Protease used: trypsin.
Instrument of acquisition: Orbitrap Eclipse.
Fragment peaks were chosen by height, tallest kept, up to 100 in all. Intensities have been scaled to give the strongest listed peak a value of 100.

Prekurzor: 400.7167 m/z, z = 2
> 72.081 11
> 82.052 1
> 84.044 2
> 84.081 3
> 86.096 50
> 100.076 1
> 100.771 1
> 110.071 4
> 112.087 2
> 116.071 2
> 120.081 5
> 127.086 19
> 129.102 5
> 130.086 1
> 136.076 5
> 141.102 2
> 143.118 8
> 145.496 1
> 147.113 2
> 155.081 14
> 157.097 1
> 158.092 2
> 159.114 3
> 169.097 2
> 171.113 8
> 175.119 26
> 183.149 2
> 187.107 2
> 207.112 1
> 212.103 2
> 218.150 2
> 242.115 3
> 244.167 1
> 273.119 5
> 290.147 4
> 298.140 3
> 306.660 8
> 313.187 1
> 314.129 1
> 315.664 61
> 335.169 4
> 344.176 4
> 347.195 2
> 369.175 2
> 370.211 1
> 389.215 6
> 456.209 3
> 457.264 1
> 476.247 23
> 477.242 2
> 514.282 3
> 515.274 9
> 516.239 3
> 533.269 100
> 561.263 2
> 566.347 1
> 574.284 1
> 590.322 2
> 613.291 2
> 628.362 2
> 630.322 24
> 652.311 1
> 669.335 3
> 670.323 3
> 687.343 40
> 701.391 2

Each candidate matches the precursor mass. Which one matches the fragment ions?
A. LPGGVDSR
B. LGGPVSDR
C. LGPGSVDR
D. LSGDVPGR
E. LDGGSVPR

LGPGSVDR, option C. Matched b and y ions stand at 5 for A, 8 for B, 10 for C, 3 for D and 3 for E.

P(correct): 0.99
Labelled peaks:
- 175.119: y1
- 290.147: y2
- 389.215: y3
- 476.247: y4
- 533.269: y5
- 630.322: y6
- 315.664: y6²⁺
- 687.343: y7
- 344.176: y7²⁺
- 171.113: b2
- 158.092: y1-NH3
- 273.119: y2-NH3
- 516.239: y5-NH3
- 613.291: y6-NH3
- 306.660: y6-H2O²⁺
- 669.335: y7-H2O
- 670.323: y7-NH3
- 335.169: y7-H2O²⁺
- 143.118: a2
- 127.086: int GP-CO
- 155.081: int GP
- 159.114: int SV-CO
- 169.097: int SV-H2O
- 187.107: int SV
- 212.103: int GPG
- 242.115: int PGS
- 456.209: int PGSVD
- 72.081: V immonium
- 86.096: L/I immonium
- 112.087: R-NH3 immonium